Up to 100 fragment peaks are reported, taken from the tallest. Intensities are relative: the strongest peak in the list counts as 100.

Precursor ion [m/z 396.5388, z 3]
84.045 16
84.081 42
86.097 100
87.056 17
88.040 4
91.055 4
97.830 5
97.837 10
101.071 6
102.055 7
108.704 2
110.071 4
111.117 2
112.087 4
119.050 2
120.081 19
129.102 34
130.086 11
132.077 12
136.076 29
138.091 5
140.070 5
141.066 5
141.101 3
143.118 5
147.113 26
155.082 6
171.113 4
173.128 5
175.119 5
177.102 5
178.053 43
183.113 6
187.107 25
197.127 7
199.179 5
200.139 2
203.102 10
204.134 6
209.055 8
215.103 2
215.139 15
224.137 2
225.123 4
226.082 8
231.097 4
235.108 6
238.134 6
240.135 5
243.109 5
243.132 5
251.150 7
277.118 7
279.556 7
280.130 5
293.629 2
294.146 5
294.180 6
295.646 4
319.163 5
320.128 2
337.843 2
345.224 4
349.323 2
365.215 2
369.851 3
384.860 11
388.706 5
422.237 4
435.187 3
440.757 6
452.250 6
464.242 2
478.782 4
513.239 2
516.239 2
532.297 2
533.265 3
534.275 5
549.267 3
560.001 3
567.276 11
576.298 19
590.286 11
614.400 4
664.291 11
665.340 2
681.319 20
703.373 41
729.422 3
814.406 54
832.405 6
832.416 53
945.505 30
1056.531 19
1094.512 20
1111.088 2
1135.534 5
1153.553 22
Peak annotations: y1 147.11; y2 319.16; y3++ 238.13; y4 590.29; y4++ 295.65; y5 703.37; y6 832.42; y7 945.51; b2 243.11; y1-H2O 129.10; y1-NH3 130.09; y6-H2O 814.41; y7-H2O++ 464.24; y8-NH3 1056.53; b2-NH3 226.08; a1 87.06; E-H2O immonium 84.05; K-NH3 immonium 84.08; L/I immonium 86.10; D immonium 88.04; Q immonium 101.07; E immonium 102.06; R-NH3 immonium 112.09
Peptide candidates: {"NQLELDRD(cam)K": "moderate, 75%"}

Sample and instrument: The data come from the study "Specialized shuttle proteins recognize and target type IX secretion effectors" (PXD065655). Organism: Flavobacterium johnsoniae. Sample details: strain: CJ1827 (streptomycin-resistant derivative of ATCC 17061); material: cell lysate; medium: Casitone Yeast Extract (CYE); extract: anti-GFP co-immunoprecipitation after DSSO cross-linking. enzyme=trypsin. MS instrument: Q Exactive Plus. Fragments with a clear isotope pattern were recalculated as singly charged ions.